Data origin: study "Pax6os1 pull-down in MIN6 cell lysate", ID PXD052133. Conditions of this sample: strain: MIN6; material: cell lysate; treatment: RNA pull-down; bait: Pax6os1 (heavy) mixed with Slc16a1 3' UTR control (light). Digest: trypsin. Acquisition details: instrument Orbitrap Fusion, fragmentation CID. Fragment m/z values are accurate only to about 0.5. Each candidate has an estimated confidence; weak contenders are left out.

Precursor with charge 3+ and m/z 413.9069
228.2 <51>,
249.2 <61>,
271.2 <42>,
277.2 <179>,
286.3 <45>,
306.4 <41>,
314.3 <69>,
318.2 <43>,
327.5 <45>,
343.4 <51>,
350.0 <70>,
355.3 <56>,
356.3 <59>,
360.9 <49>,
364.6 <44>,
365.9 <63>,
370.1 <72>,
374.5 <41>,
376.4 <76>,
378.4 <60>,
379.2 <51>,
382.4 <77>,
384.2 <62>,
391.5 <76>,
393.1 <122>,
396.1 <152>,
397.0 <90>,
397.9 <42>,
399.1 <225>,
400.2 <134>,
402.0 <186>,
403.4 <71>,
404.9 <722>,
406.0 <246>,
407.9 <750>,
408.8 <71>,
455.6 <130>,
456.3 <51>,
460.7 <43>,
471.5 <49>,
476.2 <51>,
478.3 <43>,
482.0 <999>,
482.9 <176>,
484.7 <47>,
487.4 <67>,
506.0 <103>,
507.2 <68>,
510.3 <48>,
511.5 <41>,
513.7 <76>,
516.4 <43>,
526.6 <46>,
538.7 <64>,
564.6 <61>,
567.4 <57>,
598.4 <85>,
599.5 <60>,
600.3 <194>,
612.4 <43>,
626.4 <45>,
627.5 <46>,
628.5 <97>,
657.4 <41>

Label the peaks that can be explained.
[(482.0, "y8^2"), (277.2, "b2"), (407.9, "p-18^3")]

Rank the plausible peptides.
YLER[Label:13C(6)15N(4)]ISALEK[Label:13C(6)15N(2)], strong

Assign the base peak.
At m/z 482.0: y8^2, corresponding to the last 8 residues (ERISALEK), charge 2+.

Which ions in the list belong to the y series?
y8.